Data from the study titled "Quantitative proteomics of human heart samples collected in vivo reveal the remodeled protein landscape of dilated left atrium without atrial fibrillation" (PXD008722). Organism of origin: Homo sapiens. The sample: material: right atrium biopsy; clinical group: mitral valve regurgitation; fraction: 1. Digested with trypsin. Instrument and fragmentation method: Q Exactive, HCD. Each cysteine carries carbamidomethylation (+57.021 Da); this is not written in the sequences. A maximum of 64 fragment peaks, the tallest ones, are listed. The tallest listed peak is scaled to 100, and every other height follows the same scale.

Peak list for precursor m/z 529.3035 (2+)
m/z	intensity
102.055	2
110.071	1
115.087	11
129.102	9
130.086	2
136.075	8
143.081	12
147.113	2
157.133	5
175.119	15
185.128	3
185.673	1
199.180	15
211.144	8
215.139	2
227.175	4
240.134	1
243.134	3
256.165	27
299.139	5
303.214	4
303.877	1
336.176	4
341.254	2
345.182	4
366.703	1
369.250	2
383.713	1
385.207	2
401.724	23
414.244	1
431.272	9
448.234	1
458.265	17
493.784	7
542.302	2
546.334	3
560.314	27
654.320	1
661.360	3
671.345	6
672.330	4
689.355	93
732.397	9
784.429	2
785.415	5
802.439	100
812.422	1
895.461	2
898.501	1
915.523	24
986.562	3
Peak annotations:
802.439	y6
689.355	y5
560.314	y4
256.165	b3
915.523	y7
401.724	y6 2+
458.265	y7 2+
199.180	int II-CO
175.119	y1
143.081	b2
115.087	a2
431.272	y3
493.784	y8 2+
671.345	y5-H2O
157.133	int AI-CO
785.415	y6-NH3
345.182	y5 2+
672.330	y5-NH3
227.175	int II
303.214	y2
336.176	y5-H2O 2+
243.134	int IE
185.128	int AI
986.562	y8
215.139	int IE-CO
369.250	b4
102.055	imm E
784.429	y6-H2O
341.254	a4
542.302	y4-H2O
898.501	y7-NH3
414.244	y3-NH3
Rank 1: AAIIEEQKR
Match confidence: 0.99
Modified residues: none
Precursor error: -0.3 ppm
Matched intensity: 88%
Bonds covered: 8 of 8
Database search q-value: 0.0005
Protein match: Coiled-coil domain-containing protein 91 (CCDC91, Q7Z6B0)
Species: Homo sapiens
Observed mass: 1056.592 Da
Order taken from the database: none